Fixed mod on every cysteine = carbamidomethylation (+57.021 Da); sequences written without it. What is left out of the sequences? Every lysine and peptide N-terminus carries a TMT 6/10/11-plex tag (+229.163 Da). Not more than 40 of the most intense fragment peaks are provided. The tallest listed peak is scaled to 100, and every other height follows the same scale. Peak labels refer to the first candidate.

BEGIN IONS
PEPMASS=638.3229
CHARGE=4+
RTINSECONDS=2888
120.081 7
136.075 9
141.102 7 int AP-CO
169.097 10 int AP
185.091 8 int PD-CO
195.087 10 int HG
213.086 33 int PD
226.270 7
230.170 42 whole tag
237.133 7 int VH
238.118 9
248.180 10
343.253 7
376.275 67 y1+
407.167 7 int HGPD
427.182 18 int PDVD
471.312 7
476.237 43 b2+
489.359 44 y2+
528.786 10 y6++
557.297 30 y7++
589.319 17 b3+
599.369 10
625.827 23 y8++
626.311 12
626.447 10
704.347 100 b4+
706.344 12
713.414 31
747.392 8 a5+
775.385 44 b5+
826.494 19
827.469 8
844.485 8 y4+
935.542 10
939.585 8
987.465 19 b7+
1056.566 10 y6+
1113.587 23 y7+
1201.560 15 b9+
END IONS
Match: MDIDAPDVDVHGPDW[+31.9898]HLK [high, 90%]
Modified residues: dioxidation on W15 | Monoisotopic mass: 2549.2626 Da | Mass error: -0.0 ppm | Explained intensity: 77% | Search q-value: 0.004 | Protein's organism: Homo sapiens

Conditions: Sample: Homo sapiens. Experimental condition: strain: SaOS-2; material: osteosarcoma cells; tmt mix: MST4 overexpression and empty vector control, three replicates each. Proteolysis: trypsin. Instrument used: Orbitrap Fusion. Fragmentation used: HCD.